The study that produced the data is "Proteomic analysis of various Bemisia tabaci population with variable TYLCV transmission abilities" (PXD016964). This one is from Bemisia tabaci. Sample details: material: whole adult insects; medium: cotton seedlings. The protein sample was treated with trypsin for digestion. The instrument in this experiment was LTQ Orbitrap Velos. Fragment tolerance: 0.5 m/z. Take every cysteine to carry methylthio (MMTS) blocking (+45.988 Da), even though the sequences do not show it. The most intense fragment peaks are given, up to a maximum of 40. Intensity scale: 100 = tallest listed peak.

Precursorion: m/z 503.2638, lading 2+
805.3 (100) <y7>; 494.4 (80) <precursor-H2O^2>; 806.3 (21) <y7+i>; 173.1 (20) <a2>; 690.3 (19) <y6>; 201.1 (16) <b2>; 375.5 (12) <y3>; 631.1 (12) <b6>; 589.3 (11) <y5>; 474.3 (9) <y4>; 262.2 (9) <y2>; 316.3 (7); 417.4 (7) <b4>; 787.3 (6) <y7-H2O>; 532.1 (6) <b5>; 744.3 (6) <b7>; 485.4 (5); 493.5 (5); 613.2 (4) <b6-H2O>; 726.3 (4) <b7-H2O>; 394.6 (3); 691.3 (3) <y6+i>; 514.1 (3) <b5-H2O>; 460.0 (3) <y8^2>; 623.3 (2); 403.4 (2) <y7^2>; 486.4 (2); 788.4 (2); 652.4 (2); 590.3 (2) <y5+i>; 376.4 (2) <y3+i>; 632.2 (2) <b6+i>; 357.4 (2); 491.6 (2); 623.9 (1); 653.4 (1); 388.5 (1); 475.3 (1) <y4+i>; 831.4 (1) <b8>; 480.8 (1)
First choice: SLDTDVISR
Match probability: 0.99
Mods: none; Intensity explained: 91%; Source protein: Isopropylmalate dehydrogenase-like domain-containing protein (BEMITA_LOCUS13554, A0A9P0F7K2); Protein's organism: Bemisia tabaci; Observed mass: 1004.513 Da